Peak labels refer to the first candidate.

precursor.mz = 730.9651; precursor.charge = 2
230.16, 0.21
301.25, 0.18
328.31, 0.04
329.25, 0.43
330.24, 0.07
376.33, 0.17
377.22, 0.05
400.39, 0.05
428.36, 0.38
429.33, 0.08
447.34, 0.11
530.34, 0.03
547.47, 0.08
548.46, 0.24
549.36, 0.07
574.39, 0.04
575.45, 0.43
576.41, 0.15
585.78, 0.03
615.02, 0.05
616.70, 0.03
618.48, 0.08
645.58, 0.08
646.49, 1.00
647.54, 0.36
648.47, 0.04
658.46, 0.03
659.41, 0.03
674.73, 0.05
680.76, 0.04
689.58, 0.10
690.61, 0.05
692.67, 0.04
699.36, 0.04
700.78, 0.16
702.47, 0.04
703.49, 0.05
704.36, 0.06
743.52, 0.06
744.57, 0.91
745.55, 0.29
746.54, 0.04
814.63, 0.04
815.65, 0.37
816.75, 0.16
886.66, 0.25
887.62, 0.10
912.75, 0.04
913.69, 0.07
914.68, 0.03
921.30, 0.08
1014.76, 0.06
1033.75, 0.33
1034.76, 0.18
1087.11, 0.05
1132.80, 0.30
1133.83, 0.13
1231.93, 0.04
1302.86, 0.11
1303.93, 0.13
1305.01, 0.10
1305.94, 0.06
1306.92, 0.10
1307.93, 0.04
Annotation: 376.33 (y1) | 447.34 (y2) | 548.46 (y3) | 647.54 (y4) | 744.57 (y5) | 815.65 (y6) | 886.66 (y7) | 1033.75 (y8) | 1132.80 (y9) | 329.25 (b1) | 428.36 (b2) | 575.45 (b3) | 646.49 (b4) | 814.63 (b6) | 913.69 (b7) | 1014.76 (b8) | 530.34 (y3-H2O) | 301.25 (a1) | 400.39 (a2) | 547.47 (a3) | 618.48 (a4) | 689.58 (a5) | 377.22 (y1 M+1) | 549.36 (y3 M+1) | 576.41 (b3 M+1) | 648.47 (y4 M+1) | 745.55 (y5 M+1) | 816.75 (y6 M+1) | 887.62 (y7 M+1) | 914.68 (b7 M+1) | 1034.76 (y8 M+1) | 1133.83 (y9 M+1)
Proposed sequence: [TMT6plex]-VVFAAPVTAK[TMT6plex]
Confidence in the match: very high, 99%
Calculated mass: 1459.9168 Da | Precursor mass error: -0.8 ppm | Bonds covered: 9 of 9 | Source protein: CSN8/PSMD8/EIF3K domain-containing protein (PECAL_6P02840, A0A8J2X384) | Location: 217-226 | Species: Pelagomonas calceolata | Measured neutral mass: 1459.916 Da | Order not shown by the fragments: none

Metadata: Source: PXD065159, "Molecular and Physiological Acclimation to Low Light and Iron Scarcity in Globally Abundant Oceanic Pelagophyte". The analysed material came from Pelagomonas calceolata. Sample details: strain: CCMP1756; material: cells; medium: Aquil synthetic seawater; mixed conditions: iron replete, deplete and resupply at high and low light, day and night, plus pooled reference; fraction: 10. Protein digestion was performed with trypsin. Spectra were recorded on LTQ Orbitrap Velos using CID fragmentation. The fragment scans are low resolution (about ±0.5 m/z).